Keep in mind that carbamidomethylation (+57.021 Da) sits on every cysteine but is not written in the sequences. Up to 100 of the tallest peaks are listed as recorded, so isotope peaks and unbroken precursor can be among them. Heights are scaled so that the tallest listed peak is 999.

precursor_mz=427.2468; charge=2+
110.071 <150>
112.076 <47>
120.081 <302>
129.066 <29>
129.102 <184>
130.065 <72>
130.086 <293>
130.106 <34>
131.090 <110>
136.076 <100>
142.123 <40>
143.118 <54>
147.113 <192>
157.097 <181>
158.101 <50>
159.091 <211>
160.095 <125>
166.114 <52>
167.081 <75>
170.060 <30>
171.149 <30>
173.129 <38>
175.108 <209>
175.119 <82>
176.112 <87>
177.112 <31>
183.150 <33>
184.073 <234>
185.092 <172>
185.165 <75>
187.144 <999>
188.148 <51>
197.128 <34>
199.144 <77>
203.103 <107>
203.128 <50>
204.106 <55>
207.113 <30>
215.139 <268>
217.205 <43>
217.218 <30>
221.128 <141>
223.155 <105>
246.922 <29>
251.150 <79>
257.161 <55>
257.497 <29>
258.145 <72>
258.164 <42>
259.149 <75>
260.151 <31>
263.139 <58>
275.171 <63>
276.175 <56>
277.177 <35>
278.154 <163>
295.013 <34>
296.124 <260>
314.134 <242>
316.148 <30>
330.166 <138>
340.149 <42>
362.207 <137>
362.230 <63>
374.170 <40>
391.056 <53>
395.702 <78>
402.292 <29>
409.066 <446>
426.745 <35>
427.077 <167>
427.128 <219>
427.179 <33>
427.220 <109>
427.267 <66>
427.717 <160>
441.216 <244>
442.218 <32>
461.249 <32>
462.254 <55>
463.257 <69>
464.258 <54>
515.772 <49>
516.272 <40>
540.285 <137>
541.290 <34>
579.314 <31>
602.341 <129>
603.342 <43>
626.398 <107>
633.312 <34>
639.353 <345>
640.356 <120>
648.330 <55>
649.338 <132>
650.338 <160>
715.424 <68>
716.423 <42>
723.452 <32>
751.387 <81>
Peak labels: 129.10 = y(1)-H2O, 130.09 = y(1)-NH3, 130.11 = y(1)-H2O M+1, 136.08 = imm(Y), 147.11 = y(1), 187.14 = a(2), 188.15 = a(2) M+1, 197.13 = b(2)-H2O, 215.14 = b(2), 278.15 = y(2), 362.21 = internal-VVY, 441.22 = y(3), 442.22 = y(3) M+1, 540.29 = y(4), 541.29 = y(4) M+1, 639.35 = y(5), 640.36 = y(5) M+1
Potential peptides:
1) TLVVYMK: 99%
Modified residues: none; Calculated monoisotopic mass: 852.4779 Da; Intensity explained: 32%; Cleavages seen: 5 of 6; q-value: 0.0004; Protein: RhoGEF GTPase (A0A0F7SJD3); Position in protein: 1549-1555; Species: Phaffia rhodozyma; Precursor neutral mass: 852.479 Da; Residues the ladder does not order: T1-L2

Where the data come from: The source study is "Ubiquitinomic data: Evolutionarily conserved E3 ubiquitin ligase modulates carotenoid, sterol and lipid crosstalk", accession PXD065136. The sample material stems from Phaffia rhodozyma. Sample conditions: strain: CBS 6938; genotype: wild type; material: cells; time: 12 h culture; extract: K-ε-GG ubiquitin remnant peptide enrichment. The protein sample was treated with trypsin for digestion. Measured on Q Exactive HF-X (HCD).